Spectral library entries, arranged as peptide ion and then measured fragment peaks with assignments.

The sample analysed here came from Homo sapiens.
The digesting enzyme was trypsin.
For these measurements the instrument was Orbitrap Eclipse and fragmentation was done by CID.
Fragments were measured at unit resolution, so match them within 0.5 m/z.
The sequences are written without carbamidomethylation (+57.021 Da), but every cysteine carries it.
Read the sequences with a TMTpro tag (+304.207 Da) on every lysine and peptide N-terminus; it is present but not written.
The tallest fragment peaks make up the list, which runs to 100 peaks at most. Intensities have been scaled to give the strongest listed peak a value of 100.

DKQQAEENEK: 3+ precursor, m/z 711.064
230.17   1%
305.29   1%
388.33   1%
420.29   7% (b1+)
421.24   1% (b1+ iso1)
426.85   2% (b2++)
451.39   8% (y1+)
452.38   1% (y1+ iso1)
490.94   5% (b3++)
540.93   3%
548.42   1%
554.98   14% (b4++)
555.86   1%
562.37   1%
576.44   3% (y7++)
580.42   7% (y2+)
581.53   2% (y2+ iso1)
590.51   18% (b5++)
591.52   2%
599.00   2%
640.75   2%
655.05   25% (b6++)
656.13   2%
657.24   1%
672.52   2%
676.31   1%
677.21   2%
678.28   2%
679.34   10%
680.34   2%
683.40   2%
684.67   1%
689.75   4%
693.45   4%
694.45   9% (y3+)
695.41   4% (y3+ iso1)
696.37   4%
697.60   2%
699.67   3%
702.39   2%
705.30   2% (precursor-H2O+++)
719.54   3% (b7++)
742.52   5%
743.57   2%
767.97   1%
776.76   12% (b8++)
777.54   3%
805.49   2% (y4-H2O+)
806.49   2%
823.50   9% (y4+)
824.51   4%
825.68   1%
826.79   1%
827.61   2%
840.95   9% (b9++)
841.61   11%
847.75   2%
848.62   2%
850.09   3%
856.70   18% (y9++)
857.58   4%
904.93   2%
905.65   3%
914.29   6%
934.35   2%
941.73   1%
942.85   3%
943.70   1%
950.34   5%
951.45   10%
952.33   15%
953.51   4%
954.64   1%
968.78   1%
971.68   2%
977.27   9%
978.31   10%
979.35   12%
980.33   18%
981.25   6%
985.97   37%
986.80   46%
987.82   54%
988.82   100%
989.68   44%
991.05   3%
992.18   2%
993.78   2%
1000.76   3%
1001.77   2%
1002.75   3%
1003.54   2%
1004.14   2%
1023.56   5% (y6+)
1024.60   3% (y6+ iso1)
1151.63   2% (y7+)
1261.73   1%
1262.73   1%
1820.99   1%
1822.89   1%
Probability: 99%

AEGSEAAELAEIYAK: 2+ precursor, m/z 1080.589
451.35   50% (y1+)
522.39   26% (y2+)
548.41   90%
661.45   32%
685.42   54% (y3+)
731.29   15%
778.40   22% (b5+)
798.48   25% (y4+)
799.56   14% (y4+ iso1)
802.34   23%
803.07   17%
820.57   50%
821.49   29%
826.47   14%
837.56   18%
839.81   24%
849.43   31% (b6+)
861.49   25%
862.52   42%
866.50   27%
877.35   38%
892.09   15%
900.66   20%
920.53   28% (b7+)
921.73   35%
927.59   27% (y5+)
931.43   15%
952.27   16%
954.45   20%
961.10   34%
963.06   100%
965.80   19%
971.53   27%
972.52   18%
973.57   16%
974.47   15%
975.61   57%
979.56   47%
991.44   20%
998.59   31% (y6+)
999.51   16% (y6+ iso1)
1001.56   25%
1002.59   16%
1007.64   16%
1010.70   15%
1014.78   17%
1016.66   27%
1018.77   19%
1032.19   33%
1035.71   18%
1036.72   29%
1037.59   15%
1038.87   17%
1039.78   32%
1041.59   16%
1044.55   25%
1045.24   15%
1047.63   50%
1048.46   32%
1049.49   70% (b8+)
1050.56   18% (b8+ iso1)
1052.58   23%
1053.51   17%
1055.34   15%
1056.22   29%
1058.98   31%
1062.63   89%
1063.64   19%
1109.03   14%
1111.72   24% (y7+)
1119.38   19%
1120.22   16%
1122.38   22%
1124.15   14%
1128.10   22%
1162.65   30% (b9+)
1163.73   16% (b9+ iso1)
1201.81   23%
1202.74   44%
1203.61   19%
1221.48   20%
1227.59   15%
1233.57   34% (b10+)
1283.79   30%
1304.48   16%
1311.68   18% (y9+)
1349.81   17%
1357.04   14%
1360.51   15%
1362.68   46% (b11+)
1363.68   21% (b11+ iso1)
1382.62   25%
1475.78   63% (b12+)
1553.71   18%
1638.76   34% (b13+)
1655.80   19% (y13+)
1709.91   21% (b14+)
1739.89   20%
1784.99   15% (y14+)
1999.98   14%
Probability: 99%

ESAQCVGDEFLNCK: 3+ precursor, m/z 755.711
363.28   9% (y3++)
419.90   12% (y4++)
421.27   7%
434.34   11% (b1+ or y1-NH3+)
444.70   23%
449.17   7%
451.30   59% (y1+)
452.31   10% (y1+ iso1)
490.20   24%
493.27   9% (a2+ or y5++)
537.81   8%
556.29   8%
557.60   9%
564.40   7% (a3+)
576.37   10% (b8++)
592.40   9% (b3+)
611.34   54% (y2+)
612.41   12% (y2+ iso1)
616.36   8%
627.37   11%
632.03   18% (b9-H2O++)
636.26   14%
638.32   7%
640.11   9%
640.86   79% (b9++)
643.86   15% (y8++)
676.35   7%
677.49   8%
680.50   17%
681.59   8%
689.47   13%
691.31   7%
693.47   10% (y9++)
698.48   8%
700.52   7%
705.53   15% (b10-H2O++)
706.63   10%
708.42   29% (y3-NH3+)
713.66   13%
714.49   100% (b10++)
715.46   9%
718.10   8%
719.58   37%
720.43   30%
721.43   8%
722.56   11%
723.49   12%
724.42   11%
725.43   85% (y3+)
726.42   13% (y3+ iso1)
727.42   7%
728.67   10%
729.48   7%
730.32   9%
733.42   7%
734.29   20%
735.40   15%
736.42   7%
737.47   27%
738.42   18%
741.13   20%
743.42   17%
744.22   12%
746.34   8%
747.02   12%
770.97   38% (b11++)
773.50   7% (y10++)
794.31   7%
816.61   9%
821.38   18%
828.18   18% (b12++)
829.60   7%
834.21   8%
838.50   28% (y4+)
839.47   9% (y4+ iso1)
841.13   7%
862.54   9%
880.46   13% (b5+)
883.50   15%
884.50   7%
902.51   9%
907.86   68% (b13++)
908.53   39%
961.53   7% (b6-H2O+)
979.50   38% (b6+)
980.56   11% (b6+ iso1)
985.50   14% (y5+)
1036.51   12% (b7+)
1053.71   7%
1059.35   8%
1089.61   9%
1151.52   8% (b8+)
1257.80   10%
1280.56   18% (b9+)
1281.65   7% (b9+ iso1)
1353.68   7%
1354.75   8%
1355.73   7%
1427.66   9% (b10+)
1540.74   8% (b11+)
Probability: 99%

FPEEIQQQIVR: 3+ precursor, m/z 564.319
175.08   9% (y1+)
230.12   6%
233.17   3%
257.14   3% (y2-NH3+)
274.17   21% (y2+)
275.18   4%
305.22   8%
322.19   3% (y5++)
332.18   3%
335.23   8%
339.72   4%
377.52   7%
386.35   16% (y6++)
387.30   15%
388.31   16%
395.30   4%
404.35   18% (b4++)
434.14   4%
434.88   3%
438.35   4%
442.91   19% (y7++)
446.78   3%
447.87   3%
449.58   9%
450.32   6%
451.31   60%
452.26   16%
453.28   4%
458.38   3%
460.90   60% (b5++)
461.91   3%
472.30   4%
481.48   4%
482.46   3%
486.07   4%
491.48   3%
494.59   3%
495.40   4%
498.57   11%
499.51   3%
500.52   7%
501.28   3%
507.40   10% (y8++)
508.33   7%
514.44   5%
515.32   18% (y4+)
516.30   9%
517.27   3%
518.36   4%
524.83   14% (b6++)
527.96   3%
529.41   4%
535.58   3%
536.24   7%
542.43   4%
543.28   4%
546.32   25%
547.33   9%
548.43   5%
550.48   3%
552.63   8%
555.47   12%
588.11   4%
588.98   12% (b7++)
590.16   3%
598.21   4%
620.48   3%
621.49   4%
643.36   30% (y5+)
644.35   14% (y5+ iso1)
645.33   3%
652.96   32% (b8++)
653.91   5%
678.33   9% (b3+)
679.31   5% (b3+ iso1)
692.39   4%
695.62   3%
700.66   6%
701.33   4%
709.49   100% (b9++)
710.36   11%
750.15   4%
754.38   6%
755.47   3%
759.04   86% (b10++)
759.96   13%
771.40   28% (y6+)
772.33   14% (y6+ iso1)
773.38   3%
789.27   5%
790.33   3%
795.32   5%
807.37   42% (b4+)
808.35   18% (b4+ iso1)
809.30   3%
884.49   4% (y7+)
920.45   15% (b5+)
921.38   6% (b5+ iso1)
1048.48   4% (b6+)
1049.37   3% (b6+ iso1)
Probability: 99%